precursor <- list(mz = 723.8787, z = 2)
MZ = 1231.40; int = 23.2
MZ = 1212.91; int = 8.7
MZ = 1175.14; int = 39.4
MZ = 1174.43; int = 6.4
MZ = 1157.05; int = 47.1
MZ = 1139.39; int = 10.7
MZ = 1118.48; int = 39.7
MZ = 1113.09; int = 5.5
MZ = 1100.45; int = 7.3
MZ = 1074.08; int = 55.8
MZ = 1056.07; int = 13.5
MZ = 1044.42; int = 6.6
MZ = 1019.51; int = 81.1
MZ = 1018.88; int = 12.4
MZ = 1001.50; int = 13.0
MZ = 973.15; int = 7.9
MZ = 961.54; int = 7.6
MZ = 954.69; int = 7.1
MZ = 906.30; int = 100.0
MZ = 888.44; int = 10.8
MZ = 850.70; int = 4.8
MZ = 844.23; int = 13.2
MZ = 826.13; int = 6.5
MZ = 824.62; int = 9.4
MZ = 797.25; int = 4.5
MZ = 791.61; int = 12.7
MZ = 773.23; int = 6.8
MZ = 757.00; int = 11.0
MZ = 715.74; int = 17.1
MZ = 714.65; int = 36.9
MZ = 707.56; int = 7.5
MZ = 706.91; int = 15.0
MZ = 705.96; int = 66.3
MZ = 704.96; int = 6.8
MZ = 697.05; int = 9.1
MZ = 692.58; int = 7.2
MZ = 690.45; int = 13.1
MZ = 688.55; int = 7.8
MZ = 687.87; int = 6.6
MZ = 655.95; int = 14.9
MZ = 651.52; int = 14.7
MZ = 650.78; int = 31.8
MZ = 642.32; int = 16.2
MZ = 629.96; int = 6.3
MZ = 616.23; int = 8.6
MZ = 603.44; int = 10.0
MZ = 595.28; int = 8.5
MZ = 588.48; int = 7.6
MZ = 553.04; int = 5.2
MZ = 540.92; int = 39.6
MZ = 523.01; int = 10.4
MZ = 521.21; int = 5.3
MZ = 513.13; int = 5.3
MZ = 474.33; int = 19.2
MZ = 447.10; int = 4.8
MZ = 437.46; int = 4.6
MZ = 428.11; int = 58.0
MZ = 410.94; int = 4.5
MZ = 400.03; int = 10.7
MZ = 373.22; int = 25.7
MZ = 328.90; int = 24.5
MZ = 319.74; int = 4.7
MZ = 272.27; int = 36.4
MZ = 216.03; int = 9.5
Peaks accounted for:
272.27 y2
373.22 y3
474.33 y4
690.45 y6
906.30 y8
1019.51 y9
1118.48 y10
1231.40 y11
616.23 y11++
216.03 b2
328.90 b3
428.11 b4
540.92 b5
844.23 b8
773.23 y7-H2O
1100.45 y10-H2O
410.94 b4-NH3
523.01 b5-H2O
400.03 a4
513.13 a5
714.65 precursor-H2O++
Peptide: SQLVIDTSETTPR
Estimated probability: 99%
Also possible: none close
Modifications: none; Molecular formula: C60H103N17O24; Precursor error: +4.6 ppm; Observed mass: 1445.743 Da; Residues the ladder does not order: S1-Q2, D6-T7, P12-R13

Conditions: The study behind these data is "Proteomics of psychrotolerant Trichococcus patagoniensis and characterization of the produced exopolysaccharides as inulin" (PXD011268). The analysed material came from Trichococcus patagoniensis. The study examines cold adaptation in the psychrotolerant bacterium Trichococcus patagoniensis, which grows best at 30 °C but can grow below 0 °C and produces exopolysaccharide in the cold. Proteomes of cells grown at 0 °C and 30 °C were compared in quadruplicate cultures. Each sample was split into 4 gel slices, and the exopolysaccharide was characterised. Conditions of this sample: strain: DSM 18806T; material: cells; treatment: growth at 0 °C; extract: French press lysate, in-gel tryptic digest; fraction: gel slice d. Digest: trypsin. These are CID spectra acquired on LTQ Orbitrap. The fragment scans are low resolution (about ±0.5 m/z).